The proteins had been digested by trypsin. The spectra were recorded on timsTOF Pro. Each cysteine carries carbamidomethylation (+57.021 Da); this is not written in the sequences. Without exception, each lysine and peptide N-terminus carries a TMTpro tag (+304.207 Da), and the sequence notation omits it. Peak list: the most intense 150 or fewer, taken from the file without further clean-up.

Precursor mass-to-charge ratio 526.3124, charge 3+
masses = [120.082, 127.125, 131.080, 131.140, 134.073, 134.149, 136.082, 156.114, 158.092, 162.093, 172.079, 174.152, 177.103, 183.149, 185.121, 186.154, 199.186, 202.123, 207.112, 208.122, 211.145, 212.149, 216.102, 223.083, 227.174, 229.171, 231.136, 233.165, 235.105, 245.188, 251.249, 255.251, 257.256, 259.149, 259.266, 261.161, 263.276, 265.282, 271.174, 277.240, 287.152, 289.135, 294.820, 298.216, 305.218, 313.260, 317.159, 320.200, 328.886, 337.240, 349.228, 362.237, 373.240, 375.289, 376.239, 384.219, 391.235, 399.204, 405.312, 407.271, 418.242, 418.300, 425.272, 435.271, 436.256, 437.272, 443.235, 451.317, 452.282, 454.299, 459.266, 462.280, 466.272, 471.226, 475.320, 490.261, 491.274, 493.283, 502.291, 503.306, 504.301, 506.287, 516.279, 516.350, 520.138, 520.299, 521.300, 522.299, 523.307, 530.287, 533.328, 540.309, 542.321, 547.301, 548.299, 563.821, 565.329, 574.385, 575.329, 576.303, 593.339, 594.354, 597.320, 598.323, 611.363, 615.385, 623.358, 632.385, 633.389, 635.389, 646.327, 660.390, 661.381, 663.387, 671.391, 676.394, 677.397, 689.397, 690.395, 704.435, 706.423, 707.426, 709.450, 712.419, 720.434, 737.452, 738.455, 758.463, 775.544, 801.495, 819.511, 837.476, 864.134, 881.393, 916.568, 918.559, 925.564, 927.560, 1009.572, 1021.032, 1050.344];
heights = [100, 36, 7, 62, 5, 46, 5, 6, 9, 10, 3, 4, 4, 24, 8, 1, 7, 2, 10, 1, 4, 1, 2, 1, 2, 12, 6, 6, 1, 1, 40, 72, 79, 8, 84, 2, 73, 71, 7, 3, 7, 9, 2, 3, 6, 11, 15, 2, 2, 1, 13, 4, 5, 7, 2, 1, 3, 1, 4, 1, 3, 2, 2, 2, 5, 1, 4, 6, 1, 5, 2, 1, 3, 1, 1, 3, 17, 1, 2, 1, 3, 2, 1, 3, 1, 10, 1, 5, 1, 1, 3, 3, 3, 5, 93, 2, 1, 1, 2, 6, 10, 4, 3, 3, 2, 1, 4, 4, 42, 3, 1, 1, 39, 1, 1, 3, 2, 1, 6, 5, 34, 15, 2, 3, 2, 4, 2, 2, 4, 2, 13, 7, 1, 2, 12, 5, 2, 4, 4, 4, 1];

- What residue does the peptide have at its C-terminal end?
  Arginine, written R.

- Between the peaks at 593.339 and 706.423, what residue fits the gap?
  Here the gap is 113.084, a match for leucine or isoleucine (L/I) with its residue mass of 113.084.

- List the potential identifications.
  GEGLPILASFLR, strong

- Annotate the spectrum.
  imm. F = 120.082; b3 = 548.299; reporter = 131.140; reporter = 134.149; a4 = 633.389; b4 = 661.381; reporter = 127.125; y6 = 706.423; b2 = 491.274; y6+i = 707.426; y7 = 819.511; y8 = 916.568; y5 = 593.339; a3 = 520.299; y1-NH3 = 158.092; y2-NH3 = 271.174; y5-NH3 = 576.303; y4 = 522.299; b1 = 362.237; y3-NH3 = 418.242; y4-H2O = 504.301; y7-H2O = 801.495; y3 = 435.271; y5-H2O = 575.329; y6-NH3 = 689.397; b3-H2O = 530.287; y4+i = 523.307; a3+i = 521.300

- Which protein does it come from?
  Cullin-associated NEDD8-dissociated protein 1 isoform X2 (Cand1, A0A9J7F529), residues 649 to 660; number of other genes with the same peptide: 1.

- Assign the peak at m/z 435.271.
  m/z 435.271, ion y3, the last 3 residues (FLR), charge 1+.

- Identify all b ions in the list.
  b1, b2, b3 and b4.

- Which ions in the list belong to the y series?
  y3, y4, y5, y6, y7 and y8.